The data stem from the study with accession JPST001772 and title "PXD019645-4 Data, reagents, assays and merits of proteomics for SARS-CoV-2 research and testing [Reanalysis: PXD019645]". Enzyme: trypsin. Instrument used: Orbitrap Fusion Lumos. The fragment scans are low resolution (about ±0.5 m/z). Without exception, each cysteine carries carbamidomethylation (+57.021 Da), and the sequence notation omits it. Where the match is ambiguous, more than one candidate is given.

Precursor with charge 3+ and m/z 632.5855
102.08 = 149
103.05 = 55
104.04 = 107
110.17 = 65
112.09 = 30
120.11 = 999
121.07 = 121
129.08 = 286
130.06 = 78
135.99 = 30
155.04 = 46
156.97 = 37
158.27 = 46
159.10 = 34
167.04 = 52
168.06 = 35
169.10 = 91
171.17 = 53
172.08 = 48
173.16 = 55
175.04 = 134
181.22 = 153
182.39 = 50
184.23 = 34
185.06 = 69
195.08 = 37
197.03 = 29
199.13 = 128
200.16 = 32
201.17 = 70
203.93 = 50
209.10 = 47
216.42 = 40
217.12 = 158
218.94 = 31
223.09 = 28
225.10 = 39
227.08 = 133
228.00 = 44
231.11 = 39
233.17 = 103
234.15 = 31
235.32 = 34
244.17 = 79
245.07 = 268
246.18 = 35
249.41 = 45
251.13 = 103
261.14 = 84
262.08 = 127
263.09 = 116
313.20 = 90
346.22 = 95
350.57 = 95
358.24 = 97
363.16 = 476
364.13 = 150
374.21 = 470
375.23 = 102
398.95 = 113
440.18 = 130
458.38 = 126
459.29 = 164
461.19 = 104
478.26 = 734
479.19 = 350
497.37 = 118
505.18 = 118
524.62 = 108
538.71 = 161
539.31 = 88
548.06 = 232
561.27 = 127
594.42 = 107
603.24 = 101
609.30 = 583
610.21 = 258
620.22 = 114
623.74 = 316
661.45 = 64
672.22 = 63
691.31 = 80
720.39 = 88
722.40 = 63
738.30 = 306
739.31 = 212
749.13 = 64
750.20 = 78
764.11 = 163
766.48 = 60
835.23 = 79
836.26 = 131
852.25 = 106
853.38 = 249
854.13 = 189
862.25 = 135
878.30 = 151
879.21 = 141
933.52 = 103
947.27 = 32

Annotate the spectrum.
y1 175.04, y2 262.08, y3 363.16, y4 478.26, y5 609.30, y6 738.30, y7 853.38, b2 245.07, b4 539.31, y2-H2O 244.17, y4-NH3 461.19, y7-NH3 836.26, b2-H2O 227.08, b7-H2O 878.30, a1 102.08, a2 217.12, immonium M 104.04, immonium F 120.11, y5 13C 610.21

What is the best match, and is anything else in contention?
1. EDM[+15.9949]FKDNFDEMDTSR (0.99)

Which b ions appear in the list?
b2 and b4.

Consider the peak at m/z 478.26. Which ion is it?
At m/z 478.26 the ion is y4, which denotes the last 4 residues (DTSR), charge 1+.

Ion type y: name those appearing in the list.
y1, y2, y3, y4, y5, y6 and y7.

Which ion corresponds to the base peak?
The peak at m/z 120.11 belongs to immonium F, i.e. the immonium ion of phenylalanine.